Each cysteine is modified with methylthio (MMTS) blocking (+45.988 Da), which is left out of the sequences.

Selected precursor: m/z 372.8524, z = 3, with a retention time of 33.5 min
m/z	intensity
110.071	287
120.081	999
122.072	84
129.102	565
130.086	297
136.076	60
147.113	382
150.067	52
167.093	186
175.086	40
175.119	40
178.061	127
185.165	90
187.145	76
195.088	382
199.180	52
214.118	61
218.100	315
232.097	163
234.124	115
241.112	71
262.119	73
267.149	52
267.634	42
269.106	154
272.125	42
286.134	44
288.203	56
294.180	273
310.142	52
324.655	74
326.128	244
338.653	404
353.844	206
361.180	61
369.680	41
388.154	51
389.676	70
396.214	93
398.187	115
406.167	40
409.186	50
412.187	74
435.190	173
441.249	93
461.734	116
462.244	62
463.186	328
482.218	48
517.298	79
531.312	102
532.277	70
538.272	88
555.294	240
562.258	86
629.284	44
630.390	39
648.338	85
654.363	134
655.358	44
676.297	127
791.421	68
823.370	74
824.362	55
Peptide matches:
1. GHMHVNFFK | high, 99%
Mods: none
Matched intensity: 75%
Backbone bonds with an ion: 8 of 8
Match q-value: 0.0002
Protein: Steroid 17-alpha-hydroxylase/17,20 lyase (Cyp17a1, P11715)
Taxon: Rattus norvegicus
Fragment ions:
110.071	287	imm H
120.081	999	imm F
122.072	84	?
129.102	565	y1-H2O
130.086	297	y1-NH3
136.076	60	?
147.113	382	y1
150.067	52	?
167.093	186	a2
175.086	40	?
175.119	40	?
178.061	127	?
185.165	90	?
187.145	76	?
195.088	382	b2
199.180	52	?
214.118	61	int VN
218.100	315	?
232.097	163	b4^2
234.124	115	int NF-CO
241.112	71	int HM-CO
262.119	73	int NF
267.149	52	?
267.634	42	?
269.106	154	int HM
272.125	42	?
286.134	44	?
288.203	56	?
294.180	273	y2
310.142	52	?
324.655	74	?
326.128	244	b3
338.653	404	b6^2
353.844	206	y8^3
361.180	61	?
369.680	41	?
388.154	51	?
389.676	70	?
396.214	93	y6^2
398.187	115	?
406.167	40	int HMH
409.186	50	int NFF
412.187	74	b7^2
435.190	173	a4
441.249	93	y3
461.734	116	y7^2
462.244	62	?
463.186	328	b4
482.218	48	int MHVN
517.298	79	?
531.312	102	?
532.277	70	?
538.272	88	y4-NH3
555.294	240	y4
562.258	86	b5
629.284	44	?
630.390	39	?
648.338	85	?
654.363	134	y5
655.358	44	?
676.297	127	b6
791.421	68	y6
823.370	74	b7
824.362	55	?

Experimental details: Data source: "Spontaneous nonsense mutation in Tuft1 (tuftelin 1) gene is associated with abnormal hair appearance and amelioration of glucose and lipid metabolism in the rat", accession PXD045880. organism=Rattus norvegicus. Sample details: strain: BXH6 recombinant inbred; material: liver; genotype: wild type. Digestion enzyme: trypsin. Instrument = Orbitrap Exploris 480; fragmentation = HCD.